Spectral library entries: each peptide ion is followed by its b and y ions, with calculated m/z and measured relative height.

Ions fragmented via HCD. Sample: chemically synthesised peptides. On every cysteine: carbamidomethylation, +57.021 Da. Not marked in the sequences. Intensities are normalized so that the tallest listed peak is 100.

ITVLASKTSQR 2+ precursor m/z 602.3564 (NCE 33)
(175.119;6) [y1], (314.207;7) [b3], (353.696;2) [y6^2+], (427.292;1) [b4], (498.329;2) [b5], (585.361;1) [b6]
(706.384;100) [y6], (814.503;1) [b8], (989.574;1) [y9], (1090.621;31) [y10]

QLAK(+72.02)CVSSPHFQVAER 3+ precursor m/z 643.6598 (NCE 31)
(175.119;48) [y1], (188.103;3) [y3^2+], (242.150;37) [b2], (304.162;12) [y2], (313.187;40) [b3], (375.199;31) [y3]
(375.201;31) [y6^2+], (443.730;39) [y7^2+], (473.737;2) [b8^2+], (474.267;25) [y4], (492.257;100) [y8^2+], (535.773;25) [y9^2+]
(579.289;65) [y10^2+], (590.793;4) [b10^2+], (602.326;45) [y5], (628.823;50) [y11^2+], (673.334;1) [b5], (708.838;1) [y12^2+]
(728.356;5) [b12^2+], (749.394;77) [y6], (886.453;21) [y7], (900.957;3) [y15^2+], (983.506;69) [y8], (1043.519;1) [b9]
(1070.538;29) [y9], (1157.570;39) [y10], (1256.638;6) [y11]

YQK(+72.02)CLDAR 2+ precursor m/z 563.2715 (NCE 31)
(175.119;40) [y1], (246.156;100) [y2], (292.129;31) [b2], (361.183;19) [y3], (474.267;27) [y4], (492.245;28) [b3]
(652.276;2) [b4], (765.360;2) [b5], (834.414;2) [y6]

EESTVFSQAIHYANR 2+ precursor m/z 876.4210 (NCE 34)
(175.119;27) [y1], (259.092;16) [b2], (289.162;7) [y2], (346.124;6) [b3], (360.199;17) [y3], (447.172;5) [b4]
(523.262;25) [y4], (530.270;5) [y9^2+], (546.241;3) [b5], (603.804;8) [y10^2+], (653.339;3) [y11^2+], (660.321;52) [y5]
(693.309;4) [b6], (703.862;3) [y12^2+], (747.378;40) [y13^2+], (773.405;25) [y6], (844.442;34) [y7], (972.501;19) [y8]
(979.437;4) [b9], (1059.533;66) [y9], (1092.521;2) [b10], (1206.601;100) [y10], (1305.670;19) [y11], (1406.718;7) [y12]
(1493.750;8) [y13]

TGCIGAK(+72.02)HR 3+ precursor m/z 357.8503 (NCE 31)
(156.593;3) [y2^2+], (159.076;22) [b2], (175.119;13) [y1], (256.651;4) [y3^2+], (292.169;4) [y4^2+], (312.178;17) [y2]
(320.680;33) [y5^2+], (377.222;33) [y6^2+], (380.687;2) [b7^2+], (449.216;1) [b8^2+], (485.748;18) [y8^2+], (489.213;1) [b5]
(512.294;17) [y3], (560.250;1) [b6], (583.331;13) [y4], (640.353;100) [y5], (753.437;21) [y6], (970.489;1) [y8]

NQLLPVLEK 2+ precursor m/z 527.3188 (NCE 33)
(147.113;22) [y1], (243.109;53) [b2], (276.155;11) [y2], (293.184;5) [y5^2+], (356.193;25) [b3], (389.239;29) [y3]
(488.308;5) [y4], (585.361;100) [y5], (698.445;46) [y6], (811.529;37) [y7]

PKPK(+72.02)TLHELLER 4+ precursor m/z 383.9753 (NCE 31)
(113.581;1) [b2^2+], (175.119;82) [y1], (209.126;10) [y3^2+], (226.155;67) [b2], (262.166;4) [b4^2+], (265.668;6) [y4^2+]
(292.176;15) [b7^3+], (304.162;69) [y2], (312.689;9) [b5^2+], (323.208;12) [b3], (335.191;16) [b8^3+], (369.231;7) [b6^2+]
(372.885;2) [b9^3+], (398.719;20) [y6^2+], (417.246;100) [y3], (436.582;47) [y10^3+], (437.761;51) [b7^2+], (455.261;2) [y7^2+]
(479.280;37) [y11^3+], (502.282;41) [b8^2+], (505.785;3) [y8^2+], (523.324;1) [b4], (530.330;75) [y4], (558.824;4) [b9^2+]
(605.843;5) [y9^2+], (615.366;5) [b10^2+], (624.372;1) [b5], (654.370;21) [y10^2+], (659.372;36) [y5], (737.456;11) [b6]
(796.431;3) [y6], (874.515;2) [b7]

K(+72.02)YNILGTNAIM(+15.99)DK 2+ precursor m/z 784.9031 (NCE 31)
(147.113;30) [y1], (262.140;16) [y2], (364.187;63) [b2], (409.175;20) [y3], (433.208;2) [y8^2+], (478.230;100) [b3]
(522.259;5) [y4], (546.292;1) [y10^2+], (591.314;47) [b4], (593.296;11) [y5], (704.398;12) [b5], (707.339;2) [y6]
(808.387;11) [y7], (862.467;2) [b7], (865.408;62) [y8], (978.492;48) [y9], (1047.547;12) [b9], (1091.577;22) [y10]
(1205.620;26) [y11], (1368.683;3) [y12]